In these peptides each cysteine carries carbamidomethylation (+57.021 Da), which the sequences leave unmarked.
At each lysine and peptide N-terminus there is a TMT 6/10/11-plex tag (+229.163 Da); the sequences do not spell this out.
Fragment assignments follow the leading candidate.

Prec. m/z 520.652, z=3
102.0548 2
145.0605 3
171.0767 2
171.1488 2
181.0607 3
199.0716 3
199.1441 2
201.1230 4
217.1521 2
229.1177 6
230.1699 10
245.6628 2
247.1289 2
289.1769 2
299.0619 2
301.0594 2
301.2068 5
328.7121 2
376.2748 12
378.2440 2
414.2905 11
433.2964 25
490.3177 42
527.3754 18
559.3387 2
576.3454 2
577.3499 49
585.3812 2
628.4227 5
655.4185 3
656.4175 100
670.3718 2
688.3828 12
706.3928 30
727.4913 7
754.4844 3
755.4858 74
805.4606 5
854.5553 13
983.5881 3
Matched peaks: 102.0548 imm(E), 145.0605 int. SG, 171.1488 int. VV-CO, 199.1441 int. VV, 201.1230 int. EV-CO, 217.1521 y2(2+), 229.1177 int. EV, 230.1699 intact tag, 245.6628 y3(2+), 289.1769 y4(2+), 301.2068 b1, 376.2748 y1, 414.2905 b2, 433.2964 y2, 490.3177 y3, 527.3754 b3, 559.3387 y4-H2O, 577.3499 y4, 628.4227 a4, 656.4175 b4, 688.3828 y5-H2O, 706.3928 y5, 727.4913 a5, 755.4858 b5, 805.4606 y6, 854.5553 b6, 983.5881 b7
Leading candidate: ALLEVVESGGK
ID confidence: 0.99
Other contenders: n/a
PTMs: only the fixed ones; Chemical formula: C64[13C]8H124N14[15N]2O21; Bond coverage: 10 of 10; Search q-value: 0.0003; Order not fixed by the main ion series: none

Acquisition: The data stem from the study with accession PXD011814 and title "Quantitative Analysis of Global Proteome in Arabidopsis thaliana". The biological source of the sample is Arabidopsis thaliana. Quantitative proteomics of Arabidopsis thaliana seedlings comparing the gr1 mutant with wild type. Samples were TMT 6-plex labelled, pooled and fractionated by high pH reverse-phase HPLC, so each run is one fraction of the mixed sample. Sample details: material: seedling. Protease for the digest: trypsin. MS2 spectra: HCD, acquired on Q Exactive.